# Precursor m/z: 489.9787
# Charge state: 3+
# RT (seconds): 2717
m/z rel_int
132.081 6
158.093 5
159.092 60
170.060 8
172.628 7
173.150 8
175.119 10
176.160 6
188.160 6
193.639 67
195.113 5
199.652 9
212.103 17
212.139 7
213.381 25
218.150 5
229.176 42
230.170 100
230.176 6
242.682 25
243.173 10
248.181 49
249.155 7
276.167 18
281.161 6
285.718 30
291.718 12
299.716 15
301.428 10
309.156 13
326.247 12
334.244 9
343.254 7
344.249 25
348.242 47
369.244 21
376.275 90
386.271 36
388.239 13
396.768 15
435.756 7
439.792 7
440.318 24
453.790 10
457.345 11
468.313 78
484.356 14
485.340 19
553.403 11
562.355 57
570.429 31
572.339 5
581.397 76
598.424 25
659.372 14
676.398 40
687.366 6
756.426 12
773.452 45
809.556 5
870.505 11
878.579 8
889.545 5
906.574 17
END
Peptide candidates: {"[TMT6plex]-RVLPPNWK[TMT6plex]": "99%"}
Modifications: a TMT 6/10/11-plex tag on the N-terminus and a TMT 6/10/11-plex tag on K8 | Formula: C64[13C]8H116N16[15N]2O14 | Calculated mass: 1466.9127 Da | Explained intensity: 67% | Bonds covered: 7 of 7 | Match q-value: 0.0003 | Protein: Small ribosomal subunit protein uS15 (Rps13, P62301) | Protein positions: 133-140 | Order taken from the database: none
Peak assignments:
376.275  y1+
562.355  y2+
676.398  y3+
773.452  y4+
870.505  y5+
435.756  y5++
386.271  b1+
193.639  b1++
485.340  b2+
243.173  b2++
598.424  b3+
299.716  b3++
348.242  b4++
396.768  b5++
906.574  b6+
453.790  b6++
659.372  y3-NH3+
756.426  y4-NH3+
468.313  b2-NH3+
581.397  b3-NH3+
889.545  b6-NH3+
457.345  a2+
570.429  a3+
878.579  a6+
195.113  int PP
212.103  int PN
309.156  int PPN
159.092  imm W
230.170  cleaved tag

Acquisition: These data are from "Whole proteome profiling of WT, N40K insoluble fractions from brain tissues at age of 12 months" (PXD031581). The biological material was derived from Mus musculus. Recorded for this sample: run type: fraction series; material: hippocampus; time: 12 months of age; extract: RIPA-insoluble fraction (8 M urea, 2% SDS); tmt mix: wild type and N40K transgenic; fraction: 32. Proteolysis was carried out with trypsin. MS2 spectra: HCD, acquired on Q Exactive HF.